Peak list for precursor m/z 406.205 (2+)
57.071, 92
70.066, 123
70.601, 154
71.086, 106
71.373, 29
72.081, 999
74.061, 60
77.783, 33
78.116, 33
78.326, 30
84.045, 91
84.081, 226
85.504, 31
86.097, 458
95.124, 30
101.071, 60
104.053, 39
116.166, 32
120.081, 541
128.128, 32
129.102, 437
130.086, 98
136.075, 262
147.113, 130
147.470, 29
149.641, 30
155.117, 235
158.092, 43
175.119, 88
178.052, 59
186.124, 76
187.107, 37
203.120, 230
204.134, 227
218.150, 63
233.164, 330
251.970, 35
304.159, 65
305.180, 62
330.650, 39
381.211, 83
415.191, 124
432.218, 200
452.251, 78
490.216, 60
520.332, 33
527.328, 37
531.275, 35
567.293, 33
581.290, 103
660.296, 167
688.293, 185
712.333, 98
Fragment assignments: 147.113 -> y1 +K, 218.150 -> y2 +A, 381.211 -> y3 +Y, 452.251 -> y4 +A, 581.290 -> y5 +E, 712.333 -> y6 +M, 129.102 -> y1-H2O, 130.086 -> y1-NH3, 203.120 -> a2, 72.081 -> Imm-V, 84.045 -> Imm-E-H2O, 84.081 -> Imm-K-NH3, 104.053 -> Imm-M, 136.075 -> Imm-Y
Ranking:
1. VMEAYAK (high)
Modifications: none; Calculated mass: 810.3946 Da; Explained intensity: 42%; Bonds covered: 6 of 6; Order not shown by the fragments: none

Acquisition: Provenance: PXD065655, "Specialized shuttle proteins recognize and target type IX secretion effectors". Source organism: Flavobacterium johnsoniae. Enzyme used for proteolysis: trypsin. Mass spectrometer: Q Exactive Plus. Note that fragments of known charge are reported as if singly charged.